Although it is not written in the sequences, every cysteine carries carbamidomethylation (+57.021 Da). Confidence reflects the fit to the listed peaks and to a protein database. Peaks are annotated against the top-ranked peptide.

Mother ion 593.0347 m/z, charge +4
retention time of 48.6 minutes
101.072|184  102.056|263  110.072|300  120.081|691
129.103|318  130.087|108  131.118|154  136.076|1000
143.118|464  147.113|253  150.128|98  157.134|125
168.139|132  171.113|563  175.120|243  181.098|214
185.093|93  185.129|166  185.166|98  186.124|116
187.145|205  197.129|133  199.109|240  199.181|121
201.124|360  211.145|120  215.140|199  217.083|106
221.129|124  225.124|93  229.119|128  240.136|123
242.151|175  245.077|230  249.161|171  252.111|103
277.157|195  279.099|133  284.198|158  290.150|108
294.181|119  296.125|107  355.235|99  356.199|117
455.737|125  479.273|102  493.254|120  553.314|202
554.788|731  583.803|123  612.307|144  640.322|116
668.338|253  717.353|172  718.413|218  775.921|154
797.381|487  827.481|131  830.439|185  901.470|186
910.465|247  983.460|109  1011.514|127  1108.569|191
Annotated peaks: 147.113 = y1 +K, 553.314 = y4 +SYR, 277.157 = y4++, 668.338 = y5 +D, 797.381 = y6 +E, 910.465 = y7 +I, 455.737 = y7++, 1011.514 = y8 +T, 1108.569 = y9 +P, 554.788 = y9++, 612.307 = y10++ +D, 242.151 = b2 +IQ, 493.254 = b4 +NH, 640.322 = b5 +F, 983.460 = b8 +VDE, 129.103 = y1-H2O, 130.087 = y1-NH3, 225.124 = b2-NH3, 171.113 = internal-PT-CO, 181.098 = internal-PT-H2O, 187.145 = internal-TI-CO, 197.129 = internal-TI-H2O, 199.109 = internal-PT, 215.140 = internal-TI, 217.083 = internal-DE-CO, 245.077 = internal-DE, 252.111 = internal-NH, 279.099 = internal-YD, 101.072 = immonium Q, 102.056 = immonium E, 110.072 = immonium H, 120.081 = immonium F, 136.076 = immonium Y
Possible sequences:
#1 IQNHFVDEYDPTIEDSYRK	99%
Formula: C105H153N27O36
Theoretical neutral mass: 2368.0972 Da
Precursor mass error: +5.3 ppm
Explained intensity: 64%
Cleavages seen: 12 of 18
Cleavage: one end was not made by the enzyme

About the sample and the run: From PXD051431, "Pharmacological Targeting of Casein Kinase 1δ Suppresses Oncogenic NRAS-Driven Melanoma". Sample species: Homo sapiens. The study asks how oncogenic NRAS Q61 mutants are stabilised in melanoma and identifies CK1δ and the deubiquitinase USP46 as regulators. Tandem affinity purification coupled to mass spectrometry was used to find interactors of FLAG-S-tagged NRAS Q61R and USP46, compared with an empty vector control, in melanoma cells. Recorded for this sample: strain: SK-MEL-103; material: cells; treatment: bait: FLAG-S-NRAS Q61R; extract: tandem affinity purification (anti-FLAG then S-protein). enzyme=trypsin. The mass spectrometer used was Q Exactive, with HCD as the fragmentation method.